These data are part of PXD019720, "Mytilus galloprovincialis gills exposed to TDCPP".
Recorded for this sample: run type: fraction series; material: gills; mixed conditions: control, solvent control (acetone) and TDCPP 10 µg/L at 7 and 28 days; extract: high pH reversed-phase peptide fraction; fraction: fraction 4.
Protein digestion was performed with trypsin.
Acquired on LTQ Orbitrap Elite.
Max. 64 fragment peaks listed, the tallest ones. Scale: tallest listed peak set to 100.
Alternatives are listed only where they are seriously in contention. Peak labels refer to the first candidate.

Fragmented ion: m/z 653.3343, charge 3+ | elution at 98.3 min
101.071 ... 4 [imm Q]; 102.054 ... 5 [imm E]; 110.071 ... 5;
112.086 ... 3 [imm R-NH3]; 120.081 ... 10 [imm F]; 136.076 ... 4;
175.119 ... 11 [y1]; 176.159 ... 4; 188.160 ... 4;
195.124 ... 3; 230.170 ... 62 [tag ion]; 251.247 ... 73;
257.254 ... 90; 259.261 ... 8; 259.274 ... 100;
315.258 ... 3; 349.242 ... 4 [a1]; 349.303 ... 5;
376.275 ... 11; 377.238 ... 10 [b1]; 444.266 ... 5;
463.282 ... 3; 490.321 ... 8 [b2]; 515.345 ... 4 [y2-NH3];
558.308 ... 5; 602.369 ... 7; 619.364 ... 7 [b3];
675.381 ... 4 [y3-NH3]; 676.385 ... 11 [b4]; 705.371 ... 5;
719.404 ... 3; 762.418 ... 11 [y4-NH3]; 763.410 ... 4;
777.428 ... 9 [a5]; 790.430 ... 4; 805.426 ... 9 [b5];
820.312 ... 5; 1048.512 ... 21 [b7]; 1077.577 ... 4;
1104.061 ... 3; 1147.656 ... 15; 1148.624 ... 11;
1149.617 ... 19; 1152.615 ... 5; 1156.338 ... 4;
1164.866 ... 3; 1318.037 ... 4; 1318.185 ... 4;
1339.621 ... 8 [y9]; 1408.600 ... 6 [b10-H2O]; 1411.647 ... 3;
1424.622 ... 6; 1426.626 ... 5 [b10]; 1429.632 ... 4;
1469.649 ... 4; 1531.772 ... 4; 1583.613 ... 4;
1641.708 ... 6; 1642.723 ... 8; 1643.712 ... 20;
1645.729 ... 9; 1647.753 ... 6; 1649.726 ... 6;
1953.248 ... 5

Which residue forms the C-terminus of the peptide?
Arginine, written R.

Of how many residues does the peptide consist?
A total of 12 residues.

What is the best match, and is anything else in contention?
[+229.1629]-FLEGEQDMSC[+57.0215]K[+229.1629]R
Estimated probability: 0.99

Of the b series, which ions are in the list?
b1, b2, b3, b4, b5, b7 and b10.

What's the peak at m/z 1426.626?
m/z 1426.626 is labelled b10, which refers to the first 10 residues (FLEGEQDMSC), charge 1+.

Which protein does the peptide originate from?
Coatomer subunit beta (MGAL_10B014351, A0A8B6F1F4), residues 201 to 212.